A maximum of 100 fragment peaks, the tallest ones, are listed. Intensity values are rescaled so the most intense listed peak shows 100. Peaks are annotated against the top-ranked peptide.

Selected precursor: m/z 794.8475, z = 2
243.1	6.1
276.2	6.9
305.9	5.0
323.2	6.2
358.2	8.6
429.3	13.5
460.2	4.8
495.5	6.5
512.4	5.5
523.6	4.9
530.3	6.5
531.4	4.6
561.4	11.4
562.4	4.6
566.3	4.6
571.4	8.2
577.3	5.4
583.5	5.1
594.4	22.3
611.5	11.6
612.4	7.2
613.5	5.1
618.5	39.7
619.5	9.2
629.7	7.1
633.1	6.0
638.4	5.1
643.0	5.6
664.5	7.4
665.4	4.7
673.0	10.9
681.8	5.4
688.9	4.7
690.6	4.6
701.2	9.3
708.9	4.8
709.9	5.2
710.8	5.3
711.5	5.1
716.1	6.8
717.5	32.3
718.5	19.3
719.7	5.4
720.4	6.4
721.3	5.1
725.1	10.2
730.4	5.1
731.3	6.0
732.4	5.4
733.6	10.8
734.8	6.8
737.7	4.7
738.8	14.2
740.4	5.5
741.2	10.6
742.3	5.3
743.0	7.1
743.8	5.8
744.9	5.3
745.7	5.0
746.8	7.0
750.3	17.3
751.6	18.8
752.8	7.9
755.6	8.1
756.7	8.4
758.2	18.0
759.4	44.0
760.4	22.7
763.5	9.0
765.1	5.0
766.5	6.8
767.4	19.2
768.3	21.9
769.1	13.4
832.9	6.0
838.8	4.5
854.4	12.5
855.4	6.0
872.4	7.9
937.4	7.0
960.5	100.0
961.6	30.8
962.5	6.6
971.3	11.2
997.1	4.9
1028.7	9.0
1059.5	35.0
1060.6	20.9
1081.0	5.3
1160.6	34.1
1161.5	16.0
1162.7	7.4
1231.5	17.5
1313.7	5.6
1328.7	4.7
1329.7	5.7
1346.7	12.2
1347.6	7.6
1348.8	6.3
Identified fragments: {"y2 +EK": 276.2, "y5 +GLD": 561.4, "y6 +G": 618.5, "y7 +V": 717.5, "y8 +Y[+79.9663]": 960.5, "y9 +V": 1059.5, "y10 +T": 1160.6, "y11 +A": 1231.5, "y12 +D": 1346.7, "b2 +NQ": 243.1, "b3 +D": 358.2, "b4 +A": 429.3, "b5 +T": 530.3, "b7 +VY[+79.9663]": 872.4, "b12": 1313.7, "y12-H2O": 1328.7, "y12-NH3": 1329.7, "b5-H2O": 512.4, "b6-H2O": 611.5, "b7-H2O": 854.4, "y5 M+1": 562.4, "y6 M+1": 619.5, "y7 M+1": 718.5, "y8 M+1": 961.6, "y9 M+1": 1060.6, "y10 M+1": 1161.5, "y12 M+1": 1347.6}
Peptide: NQDATVY[+79.9663]VGGLDEK
Estimated confidence: 99%
Also possible: -
PTMs: phosphorylation on Y7 | Theoretical neutral mass: 1587.6818 Da | Error: -0.8 ppm | Source protein: Splicing factor 3B subunit 4 (SF3B4, Q15427) | Residues: 10-23 | Precursor neutral mass: 1587.680 Da | Order not fixed by the main ion series: N1-Q2, G10-D12, E13-K14

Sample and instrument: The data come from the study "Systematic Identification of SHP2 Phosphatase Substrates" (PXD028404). Species of origin: Homo sapiens. Sample details: strain: HEK293 SHP2 knockout; material: cells; genotype: wild-type SHP2; treatment: EGF; extract: global, PT66 phosphotyrosine antibody and PolyMAC enrichment. Protein digestion was performed with trypsin. The fragmentation method was CID, and the measurements were made on LTQ Orbitrap Velos. MS2 resolution: low (0.5 m/z tolerance).